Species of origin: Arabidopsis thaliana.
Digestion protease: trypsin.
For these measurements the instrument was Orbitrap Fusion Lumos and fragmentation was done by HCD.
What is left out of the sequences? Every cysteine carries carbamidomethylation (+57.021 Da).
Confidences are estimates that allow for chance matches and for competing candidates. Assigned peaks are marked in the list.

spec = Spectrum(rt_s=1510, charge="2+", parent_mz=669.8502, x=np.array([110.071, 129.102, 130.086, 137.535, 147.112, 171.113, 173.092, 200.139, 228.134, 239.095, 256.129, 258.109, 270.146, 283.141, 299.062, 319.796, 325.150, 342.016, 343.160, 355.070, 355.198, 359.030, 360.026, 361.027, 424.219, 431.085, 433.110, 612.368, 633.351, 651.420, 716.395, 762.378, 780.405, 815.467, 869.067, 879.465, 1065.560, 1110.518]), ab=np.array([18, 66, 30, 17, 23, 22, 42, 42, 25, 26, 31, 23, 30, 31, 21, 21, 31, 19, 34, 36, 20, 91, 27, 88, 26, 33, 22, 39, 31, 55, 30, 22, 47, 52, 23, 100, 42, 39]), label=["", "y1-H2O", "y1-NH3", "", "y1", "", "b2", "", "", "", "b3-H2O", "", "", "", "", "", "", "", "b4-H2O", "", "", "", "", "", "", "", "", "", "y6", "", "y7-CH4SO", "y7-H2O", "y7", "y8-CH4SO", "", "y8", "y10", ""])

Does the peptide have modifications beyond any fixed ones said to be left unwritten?
Yes, it has oxidation on M7.

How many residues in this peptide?
The peptide is 13 residues long.

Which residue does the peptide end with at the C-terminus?
Lysine (K).

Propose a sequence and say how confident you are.
* ATTSVVM(+15.99)TGNLTK (0.99)